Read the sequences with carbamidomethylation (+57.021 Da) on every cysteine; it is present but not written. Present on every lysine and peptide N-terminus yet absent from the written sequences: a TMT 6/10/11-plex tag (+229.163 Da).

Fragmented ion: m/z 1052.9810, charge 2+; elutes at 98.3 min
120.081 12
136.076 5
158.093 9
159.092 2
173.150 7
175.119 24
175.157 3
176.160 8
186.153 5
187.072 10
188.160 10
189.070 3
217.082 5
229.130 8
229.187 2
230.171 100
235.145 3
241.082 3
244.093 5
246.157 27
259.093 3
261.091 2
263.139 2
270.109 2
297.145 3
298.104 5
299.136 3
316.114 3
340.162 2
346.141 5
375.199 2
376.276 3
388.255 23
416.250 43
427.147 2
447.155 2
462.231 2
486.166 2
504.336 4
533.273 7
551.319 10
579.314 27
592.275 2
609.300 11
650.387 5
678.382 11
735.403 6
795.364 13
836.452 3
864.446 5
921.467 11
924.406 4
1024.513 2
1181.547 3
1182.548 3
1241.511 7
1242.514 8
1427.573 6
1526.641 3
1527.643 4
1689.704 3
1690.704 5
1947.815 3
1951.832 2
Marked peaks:
| m/z | ion |
|---|---|
| 120.08 | F immonium |
| 136.08 | Y immonium |
| 158.09 | y1-17 |
| 159.09 | W immonium |
| 175.12 | y1 |
| 187.07 | internal-GE |
| 189.07 | internal-GM |
| 217.08 | internal-SE |
| 229.13 | y2-17 |
| 230.17 | tag ion |
| 235.15 | internal-YV-28 |
| 241.08 | internal-EE-18 |
| 244.09 | internal-GEG |
| 246.16 | y2 |
| 259.09 | internal-EE |
| 261.09 | internal-ME |
| 263.14 | internal-YV |
| 298.10 | internal-EEG-18 |
| 316.11 | internal-EEG |
| 375.20 | y3 |
| 388.26 | a1 |
| 416.25 | b1 |
| 447.16 | internal-EGME |
| 462.23 | y4 |
| 551.32 | a2 |
| 579.31 | b2 |
| 592.28 | y5-17 |
| 609.30 | y5 |
| 650.39 | a3 |
| 678.38 | b3 |
| 735.40 | b4 |
| 795.36 | y7 |
| 836.45 | a5 |
| 864.45 | b5 |
| 921.47 | b6 |
| 924.41 | y8 |
| 1181.55 | b8 |
| 1182.55 | b8 13C |
| 1241.51 | y11 |
| 1242.51 | y11 13C |
| 1427.57 | y13 |
| 1526.64 | y14 |
| 1527.64 | y14 13C |
| 1689.70 | y15 |
| 1690.70 | y15 13C |
Best match: WYVGEGMEEGEFSEAR
Posterior probability: 0.99
Lower-ranked matches: none found
Modifications: only the fixed ones; Elemental formula: C90[13C]4H134N21[15N]O31S; Share of listed intensity explained: 86%; Bond coverage: 13 of 15; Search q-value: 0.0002; Measured neutral mass: 2103.947 Da; Order not shown by the fragments: M7-E8, G10-E11

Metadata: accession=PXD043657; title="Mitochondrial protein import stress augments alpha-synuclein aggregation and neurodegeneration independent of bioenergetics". Sample from Mus musculus. Sample details: material: spinal cord, Triton X-100 insoluble fraction; extract: 0.5% Triton X-100 insoluble fraction. Proteins were digested with trypsin. Instrument used: Orbitrap Fusion Lumos.